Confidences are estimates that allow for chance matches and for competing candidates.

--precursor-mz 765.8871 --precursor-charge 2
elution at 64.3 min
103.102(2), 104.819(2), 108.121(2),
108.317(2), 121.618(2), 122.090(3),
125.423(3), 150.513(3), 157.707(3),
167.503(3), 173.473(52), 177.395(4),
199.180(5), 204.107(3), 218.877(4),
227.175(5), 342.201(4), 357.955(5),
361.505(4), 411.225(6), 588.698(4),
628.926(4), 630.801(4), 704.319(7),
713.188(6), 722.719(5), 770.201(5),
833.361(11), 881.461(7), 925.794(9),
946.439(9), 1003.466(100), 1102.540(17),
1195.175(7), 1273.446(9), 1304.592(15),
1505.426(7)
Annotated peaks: a2 (199.180) | b2 (227.175) | b3 (342.201) | b4-H2O (411.225) | y6 (704.319) | y7 (833.361) | y8 (946.439) | y9 (1003.466) | y10 (1102.540) | y12 (1304.592)
Rank 1: ILDSVGIEADDDRL
Confidence in the match: almost certain, 99%
Calculated mass: 1529.7573 Da
Mass error: +1.5 ppm
Backbone bonds with an ion: 7 of 13
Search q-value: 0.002
Species: Homo sapiens
Precursor neutral mass: 1529.760 Da

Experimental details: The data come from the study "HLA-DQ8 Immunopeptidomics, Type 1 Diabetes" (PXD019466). Organism of origin: Homo sapiens. Recorded for this sample: material: B lymphoblastoid cells (EBV-transformed), HLA-DQ8 immunopurified peptides; extract: anti-HLA-DQ immunoaffinity, acid elution. Protease treatment was omitted before the peptides were measured. Instrument for these spectra: Orbitrap Fusion.